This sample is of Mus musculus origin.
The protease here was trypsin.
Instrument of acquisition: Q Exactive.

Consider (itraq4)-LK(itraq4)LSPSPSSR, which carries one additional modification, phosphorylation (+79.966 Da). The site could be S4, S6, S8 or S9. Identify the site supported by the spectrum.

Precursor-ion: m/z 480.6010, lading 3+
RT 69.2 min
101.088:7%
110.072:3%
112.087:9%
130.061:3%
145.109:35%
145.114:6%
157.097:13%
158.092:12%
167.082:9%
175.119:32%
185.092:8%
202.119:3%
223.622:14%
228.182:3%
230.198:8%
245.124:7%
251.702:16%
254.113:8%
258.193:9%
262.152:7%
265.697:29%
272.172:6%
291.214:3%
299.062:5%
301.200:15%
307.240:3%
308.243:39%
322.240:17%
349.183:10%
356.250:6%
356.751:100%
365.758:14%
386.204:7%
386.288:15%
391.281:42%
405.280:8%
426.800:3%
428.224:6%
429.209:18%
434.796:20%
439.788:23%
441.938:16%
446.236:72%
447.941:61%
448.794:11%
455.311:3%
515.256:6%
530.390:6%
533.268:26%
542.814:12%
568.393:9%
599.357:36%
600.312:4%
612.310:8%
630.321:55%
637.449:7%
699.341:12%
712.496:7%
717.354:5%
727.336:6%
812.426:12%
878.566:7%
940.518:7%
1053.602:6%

The site is S4, that is, (itraq4)-LK(itraq4)LS(ph)PSPSSR. The observation of y5 at 533.268 and y6 at 630.321 is consistent with S4 and inconsistent with S6. The site that agrees with y4 at 446.236, y5 at 533.268 and y6 at 630.321 is S4 and not S8. What is seen for y4 at 446.236, y5 at 533.268 and y6 at 630.321 fits S4 and does not fit S9.

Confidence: 0.99
Peak identities: 112.09 imm(R-17), 145.11 intact tag, 157.10 internal PS-28, 158.09 y1-17, 167.08 internal PS-18, 175.12 y1, 185.09 internal PS, 223.62 y4(2+), 230.20 a1, 245.12 y2-17, 258.19 b1, 262.15 y2, 265.70 b2(2+), 322.24 b3(2+), 349.18 y3, 356.75 b4-98(2+), 386.29 internal K(itraq4)L, 405.28 b5-98(2+), 428.22 y4-18, 429.21 y4-17, 446.24 y4, 447.94 parent-98(3+), 448.79 b6-98(2+), 515.26 y5-18, 530.39 b2, 533.27 y5, 542.81 y9-98(2+), 612.31 y6-18, 630.32 y6, 699.34 y7-98, 712.50 b4-98, 812.43 y8-98